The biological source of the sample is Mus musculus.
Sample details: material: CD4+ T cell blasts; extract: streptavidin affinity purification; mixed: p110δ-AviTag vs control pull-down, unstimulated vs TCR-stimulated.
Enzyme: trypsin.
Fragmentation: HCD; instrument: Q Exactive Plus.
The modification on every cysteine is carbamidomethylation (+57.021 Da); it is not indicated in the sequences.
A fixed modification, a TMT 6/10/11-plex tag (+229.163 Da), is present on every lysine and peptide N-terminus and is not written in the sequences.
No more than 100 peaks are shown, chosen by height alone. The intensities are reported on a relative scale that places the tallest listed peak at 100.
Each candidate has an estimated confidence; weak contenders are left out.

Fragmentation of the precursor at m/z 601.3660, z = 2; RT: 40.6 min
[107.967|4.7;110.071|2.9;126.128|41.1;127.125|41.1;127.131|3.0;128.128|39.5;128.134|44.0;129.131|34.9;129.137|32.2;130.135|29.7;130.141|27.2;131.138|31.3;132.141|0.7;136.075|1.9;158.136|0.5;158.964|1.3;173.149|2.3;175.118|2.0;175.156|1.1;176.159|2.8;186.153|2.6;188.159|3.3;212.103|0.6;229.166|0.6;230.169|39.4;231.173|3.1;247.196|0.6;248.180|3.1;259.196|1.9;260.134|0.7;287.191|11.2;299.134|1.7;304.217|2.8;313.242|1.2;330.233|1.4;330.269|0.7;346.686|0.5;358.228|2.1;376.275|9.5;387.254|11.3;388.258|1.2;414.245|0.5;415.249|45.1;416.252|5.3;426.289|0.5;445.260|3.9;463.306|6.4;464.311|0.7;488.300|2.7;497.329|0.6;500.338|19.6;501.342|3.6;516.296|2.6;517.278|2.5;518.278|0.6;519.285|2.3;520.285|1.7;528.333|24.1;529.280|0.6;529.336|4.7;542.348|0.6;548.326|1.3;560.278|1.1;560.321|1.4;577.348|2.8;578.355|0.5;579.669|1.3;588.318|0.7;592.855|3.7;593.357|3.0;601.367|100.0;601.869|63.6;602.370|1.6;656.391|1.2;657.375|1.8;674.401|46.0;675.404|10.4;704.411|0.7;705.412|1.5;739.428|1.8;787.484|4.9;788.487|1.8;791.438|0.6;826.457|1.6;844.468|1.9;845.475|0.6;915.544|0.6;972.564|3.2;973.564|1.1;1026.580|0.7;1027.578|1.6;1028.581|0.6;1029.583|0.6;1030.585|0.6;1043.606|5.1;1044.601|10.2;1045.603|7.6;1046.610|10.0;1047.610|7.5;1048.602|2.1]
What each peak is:
* 126.13 = tag reporter
* 127.13 = tag reporter
* 127.13 = tag reporter
* 128.13 = tag reporter
* 128.13 = tag reporter
* 129.13 = tag reporter
* 129.14 = tag reporter
* 130.14 = tag reporter
* 130.14 = tag reporter
* 131.14 = tag reporter
* 132.14 = tag reporter M+1
* 212.10 = int PN
* 230.17 = intact tag
* 231.17 = intact tag M+1
* 259.20 = a(1)
* 287.19 = b(1)
* 299.13 = int PNS
* 376.28 = y(1)
* 387.25 = a(2)
* 388.26 = a(2) M+1
* 415.25 = b(2)
* 416.25 = b(2) M+1
* 463.31 = y(2)
* 464.31 = y(2) M+1
* 500.34 = a(3)
* 501.34 = a(3) M+1
* 528.33 = b(3)
* 529.34 = b(3) M+1
* 560.32 = y(3)-17
* 577.35 = y(3)
* 578.36 = y(3) M+1
* 592.86 = precursor-17^2
* 593.36 = precursor-17^2 M+1
* 601.37 = precursor^2
* 601.87 = precursor^2 M+1
* 602.37 = precursor^2 M+2
* 656.39 = y(4)-18
* 657.38 = y(4)-17
* 674.40 = y(4)
* 675.40 = y(4) M+1
* 739.43 = b(5)
* 787.48 = y(5)
* 788.49 = y(5) M+1
* 826.46 = b(6)
* 915.54 = y(6)
Suggested sequence: GQIPNSK, confident
Mods: only the fixed ones; Formula: C47[13C]8H94N12[15N]2O15; Matched intensity: 87%; Bonds covered: 6 of 6; From protein: Transcription initiation factor TFIID subunit 11 (Taf11, Q99JX1); Protein positions: 198-204; Measured neutral mass: 1200.717 Da